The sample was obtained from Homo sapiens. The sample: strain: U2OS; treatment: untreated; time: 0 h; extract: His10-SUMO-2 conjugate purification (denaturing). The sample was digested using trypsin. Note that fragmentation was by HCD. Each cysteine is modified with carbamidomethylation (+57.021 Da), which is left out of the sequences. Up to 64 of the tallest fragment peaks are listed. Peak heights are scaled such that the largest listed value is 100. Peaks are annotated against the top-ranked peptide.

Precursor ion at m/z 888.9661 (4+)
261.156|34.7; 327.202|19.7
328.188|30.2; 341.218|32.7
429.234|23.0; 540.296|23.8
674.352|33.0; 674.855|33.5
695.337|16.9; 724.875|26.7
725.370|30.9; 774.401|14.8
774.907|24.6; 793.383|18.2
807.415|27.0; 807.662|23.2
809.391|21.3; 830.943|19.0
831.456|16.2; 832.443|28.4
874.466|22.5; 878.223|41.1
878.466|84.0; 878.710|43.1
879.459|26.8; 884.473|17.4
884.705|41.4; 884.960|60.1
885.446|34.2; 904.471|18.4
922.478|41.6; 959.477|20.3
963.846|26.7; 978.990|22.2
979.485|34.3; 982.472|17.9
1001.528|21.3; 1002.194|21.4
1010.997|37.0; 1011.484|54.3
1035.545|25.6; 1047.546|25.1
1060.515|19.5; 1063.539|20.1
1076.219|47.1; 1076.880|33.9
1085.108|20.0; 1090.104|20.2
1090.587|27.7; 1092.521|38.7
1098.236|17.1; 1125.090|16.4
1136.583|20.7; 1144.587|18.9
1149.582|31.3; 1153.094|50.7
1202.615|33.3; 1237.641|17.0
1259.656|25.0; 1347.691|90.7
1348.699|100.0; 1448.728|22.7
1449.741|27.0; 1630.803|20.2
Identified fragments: y2 = 261.16, y9 2+ = 540.30, y20 2+ = 1153.09, y21 2+ = 1202.62, y22 2+ = 1259.66, y27 3+ = 1001.53, y29 3+ = 1076.22, y29 4+ = 807.42, b3 = 327.20, b8 = 809.39, b9 = 922.48, b10 = 1035.55, b11 = 1149.58, b23 2+ = 1237.64, b30 3+ = 1098.24, y16-NH3 2+ = 959.48, y20-NH3 2+ = 1144.59, b9-H2O = 904.47, p-H2O 4+ = 884.47, p-NH3 4+ = 884.71, int LIN = 341.22, y29 4+ isotope = 807.66, p-NH3 4+ isotope = 884.96
Likeliest peptide: (+43.01)-ALVSHNGSLINVGSLLQRAEQQDSGRLYLENK
How sure: strong
Modified residues: carbamylation on the N-terminus; Error: -2.6 ppm; Bond coverage: 9 of 31; Protein match: Cell cycle and apoptosis regulator protein 2 (CCAR2, Q8N163); Protein's organism: Homo sapiens; Neutral mass: 3551.835 Da; Order taken from the database: A1-V3, S4-H5, N6-S8, G13-D23, S24-E30, N31-K32